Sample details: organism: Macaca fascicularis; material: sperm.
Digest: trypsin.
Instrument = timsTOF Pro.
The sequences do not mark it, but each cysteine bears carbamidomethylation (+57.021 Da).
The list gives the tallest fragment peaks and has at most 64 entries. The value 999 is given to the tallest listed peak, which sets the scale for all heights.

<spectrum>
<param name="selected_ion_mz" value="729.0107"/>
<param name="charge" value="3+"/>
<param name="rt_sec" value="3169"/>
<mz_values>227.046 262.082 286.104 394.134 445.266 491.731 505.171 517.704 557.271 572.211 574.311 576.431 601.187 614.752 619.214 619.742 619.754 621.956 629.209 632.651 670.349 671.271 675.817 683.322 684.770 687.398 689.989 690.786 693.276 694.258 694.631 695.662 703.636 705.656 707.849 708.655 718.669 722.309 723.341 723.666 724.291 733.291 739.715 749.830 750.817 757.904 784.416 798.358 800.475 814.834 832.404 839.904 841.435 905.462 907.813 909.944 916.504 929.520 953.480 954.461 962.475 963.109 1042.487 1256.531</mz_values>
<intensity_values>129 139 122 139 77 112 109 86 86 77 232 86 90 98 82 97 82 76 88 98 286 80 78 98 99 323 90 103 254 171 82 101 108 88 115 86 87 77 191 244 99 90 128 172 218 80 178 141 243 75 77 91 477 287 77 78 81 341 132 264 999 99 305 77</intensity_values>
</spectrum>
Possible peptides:
#1 TCDQNLNHCLELIEQVAK, 0.99
Mods: only the fixed ones
Mass error: -9.2 ppm
Share of listed intensity explained: 45%
Bond coverage: 11 of 17
Measured neutral mass: 2184.010 Da
Order not shown by the fragments: D3-Q4, L6-N7, H8-C9, Q15-K18
Fragment ions: 445.266 [y4], 574.311 [y5], 687.398 [y6], 800.475 [y7], 929.520 [y8], 670.349 [y11²⁺], 962.475 [y16²⁺], 1042.487 [y17²⁺], 262.082 [b2], 505.171 [b4], 619.214 [b5], 572.211 [b9²⁺], 1256.531 [b10], 693.276 [b11²⁺], 749.830 [b12²⁺], 832.404 [y14-NH3²⁺], 953.480 [y16-H2O²⁺], 601.187 [b5-H2O], 619.754 [b10-H2O²⁺], 684.770 [b11-NH3²⁺], 723.341 [prec-NH3³⁺]